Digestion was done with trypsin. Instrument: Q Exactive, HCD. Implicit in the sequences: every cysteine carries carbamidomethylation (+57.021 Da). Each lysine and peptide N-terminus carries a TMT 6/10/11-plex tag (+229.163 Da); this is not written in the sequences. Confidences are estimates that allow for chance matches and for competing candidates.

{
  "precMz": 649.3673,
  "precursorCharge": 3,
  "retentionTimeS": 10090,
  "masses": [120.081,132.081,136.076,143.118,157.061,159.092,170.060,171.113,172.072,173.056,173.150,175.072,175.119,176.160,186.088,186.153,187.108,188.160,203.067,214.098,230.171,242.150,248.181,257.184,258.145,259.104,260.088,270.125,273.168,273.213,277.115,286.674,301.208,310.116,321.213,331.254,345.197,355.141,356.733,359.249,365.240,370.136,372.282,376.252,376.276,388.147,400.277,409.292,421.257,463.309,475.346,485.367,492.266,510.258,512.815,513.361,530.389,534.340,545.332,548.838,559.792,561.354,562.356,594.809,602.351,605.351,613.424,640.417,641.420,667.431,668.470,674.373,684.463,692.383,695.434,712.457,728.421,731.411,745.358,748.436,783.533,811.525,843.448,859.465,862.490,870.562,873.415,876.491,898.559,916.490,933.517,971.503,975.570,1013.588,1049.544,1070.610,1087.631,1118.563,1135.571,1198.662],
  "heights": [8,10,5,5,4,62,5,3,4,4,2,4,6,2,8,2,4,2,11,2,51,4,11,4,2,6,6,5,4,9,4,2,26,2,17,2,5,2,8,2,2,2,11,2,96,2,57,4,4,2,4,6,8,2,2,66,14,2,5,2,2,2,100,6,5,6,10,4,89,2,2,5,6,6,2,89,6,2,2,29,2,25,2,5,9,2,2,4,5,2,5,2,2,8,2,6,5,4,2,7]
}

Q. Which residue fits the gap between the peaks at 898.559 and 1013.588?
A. The gap comes to 115.029. The residue that fits is aspartate (D), residue mass 115.027.

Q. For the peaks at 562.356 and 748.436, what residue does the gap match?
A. The gap is 186.080, which matches tryptophan (W), residue mass 186.079.

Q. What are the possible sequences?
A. AVLQAVSDGQWWK (confidence 99%)

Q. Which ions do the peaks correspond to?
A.
- 143.12: internal AV-CO
- 159.09: immonium W
- 171.11: internal AV
- 173.06: internal DG
- 175.07: internal SD-CO
- 186.09: internal GQ
- 187.11: internal VS
- 203.07: internal SD
- 230.17: tag ion
- 242.15: internal LQ
- 258.15: internal AVS
- 260.09: internal SDG
- 273.17: y2-NH3^2
- 273.21: a1
- 301.21: b1
- 359.25: y1-NH3
- 372.28: a2
- 376.28: y1
- 388.15: internal SDGQ
- 400.28: b2
- 485.37: a3
- 513.36: b3
- 545.33: y2-NH3
- 562.36: y2
- 613.42: a4
- 641.42: b4
- 684.46: a5
- 695.43: b5-NH3
- 712.46: b5
- 731.41: y3-NH3
- 748.44: y3
- 783.53: a6
- 811.53: b6
- 859.47: y4-NH3
- 870.56: a7
- 876.49: y4
- 898.56: b7
- 916.49: y5-NH3
- 933.52: y5
- 1013.59: b8
- 1070.61: b9
- 1135.57: y7
- 1198.66: b10

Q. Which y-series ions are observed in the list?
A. y1, y2, y3, y4, y5 and y7.

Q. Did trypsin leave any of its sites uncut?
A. No missed cleavages.